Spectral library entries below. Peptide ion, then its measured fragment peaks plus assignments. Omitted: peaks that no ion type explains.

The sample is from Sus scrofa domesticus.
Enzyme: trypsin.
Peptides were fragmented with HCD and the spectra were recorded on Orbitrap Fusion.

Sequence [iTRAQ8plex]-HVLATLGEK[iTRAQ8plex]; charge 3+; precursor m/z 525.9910
- 110.07[14] imm. H
- 221.64[84] b1^2+
- 271.17[62] b2^2+
- 327.71[36] b3^2+
- 363.23[19] b4^2+
- 404.75[27] b5-H2O^2+
- 414.27[18] a1
- 442.27[100] b1
- 451.31[78] y1
- 513.34[6] a2
- 541.34[30] b2
- 562.35[8] y2-H2O
- 580.36[7] y2
- 637.38[37] y3
- 654.42[9] b3
- 725.46[6] b4
- 750.46[11] y4
- 808.50[7] b5-H2O
- 851.51[7] y5
Posterior probability: 99%

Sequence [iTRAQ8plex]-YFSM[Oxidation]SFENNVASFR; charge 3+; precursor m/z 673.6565
- 136.08[25] imm. Y
- 175.12[40] y1
- 207.11[24] internal FS-CO
- 217.10[9] internal FS-H2O
- 229.09[10] internal NN
- 235.08[8] internal SM[Oxidation]
- 235.11[10] internal FS
- 305.16[13] y2-NH3
- 322.19[10] y2
- 409.22[23] y3
- 440.28[26] a1
- 468.27[100] b1
- 480.26[68] y4
- 579.33[23] y5
- 587.35[17] a2
- 615.34[44] b2
- 684.36[35] b3-H2O
- 693.37[21] y6
- 702.37[26] b3
- 790.39[11] y7-NH3
- 807.41[38] y7
- 849.40[10] b4
- 918.43[19] b5-H2O
- 919.43[23] y8-NH3
- 936.45[44] b5
- 1083.52[12] b6
- 1170.55[11] y10
Posterior probability: 99%

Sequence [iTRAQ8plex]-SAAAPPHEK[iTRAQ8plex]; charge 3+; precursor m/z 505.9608
- 110.07[31] imm. H
- 305.21[34] cleaved tag
- 359.21[29] y3^2+
- 392.24[16] b1
- 407.74[15] y4^2+
- 435.28[9] a2
- 445.27[8] b2-H2O
- 451.31[63] y1
- 456.27[23] y5^2+
- 463.28[40] b2
- 534.31[100] b3
- 562.35[13] y2-H2O
- 577.36[10] a4
- 580.36[33] y2
- 605.35[98] b4
- 717.41[23] y3
- 814.47[21] y4
Posterior probability: 99%

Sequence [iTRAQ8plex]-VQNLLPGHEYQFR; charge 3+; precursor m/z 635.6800
- 110.07[17] imm. H
- 136.08[7] imm. Y
- 175.12[14] y1
- 195.09[6] internal GH
- 200.14[4] internal NL-CO
- 228.13[4] internal NL
- 243.11[9] internal QN
- 267.11[6] internal HE
- 292.14[10] internal PGH
- 305.16[4] y2-NH3
- 322.19[4] y2
- 324.13[4] internal GHE
- 376.28[6] a1
- 421.18[11] internal PGHE
- 440.21[14] y6^2+
- 450.25[4] y3
- 468.72[4] y7^2+
- 517.25[8] y8^2+
- 532.34[41] b2
- 584.24[6] internal PGHEY
- 613.31[22] y4
- 618.38[9] a3
- 646.38[100] b3
- 712.30[5] internal PGHEYQ
- 731.47[14] a4
- 742.35[22] y5
- 759.46[32] b4
- 872.56[4] b5
- 879.41[6] y6
- 936.43[13] y7
- 1016.46[7] y8-NH3
- 1033.49[73] y8
- 1146.56[5] y9
Posterior probability: 99%

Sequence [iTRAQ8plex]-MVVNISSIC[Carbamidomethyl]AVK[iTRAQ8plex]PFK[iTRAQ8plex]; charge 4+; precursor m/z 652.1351
- 133.04[11] imm. C(cam)
- 214.12[13] internal VN
- 232.08[10] internal C[Carbamidomethyl]A
- 408.25[10] a1
- 436.25[72] b1
- 451.31[53] y1
- 507.32[11] a2
- 535.32[90] b2
- 564.37[19] y4^2+
- 581.36[11] y2-NH3
- 598.38[14] y2
- 603.41[7] internal AVK[iTRAQ8plex]
- 613.90[7] y5^2+
- 634.38[53] b3
- 649.43[11] y6^2+
- 695.43[92] y3
- 729.44[18] y7^2+
- 748.43[100] b4
- 763.44[14] internal C[Carbamidomethyl]AVK[iTRAQ8plex]
- 861.51[16] b5
- 1017.56[21] b7-H2O
Posterior probability: 99%

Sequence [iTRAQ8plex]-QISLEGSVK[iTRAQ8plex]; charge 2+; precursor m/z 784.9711
- 405.27[14] a1
- 433.27[100] b1
- 451.31[52] y1
- 518.36[11] a2
- 546.35[29] b2
- 615.37[10] b3-H2O
- 633.39[19] b3
- 694.45[15] y4
- 746.48[10] b4
- 823.49[9] y5
- 875.51[19] b5
- 932.53[9] b6
- 1001.55[12] b7-H2O
- 1019.57[11] b7
- 1023.59[19] y7
- 1136.68[12] y8
Posterior probability: 99%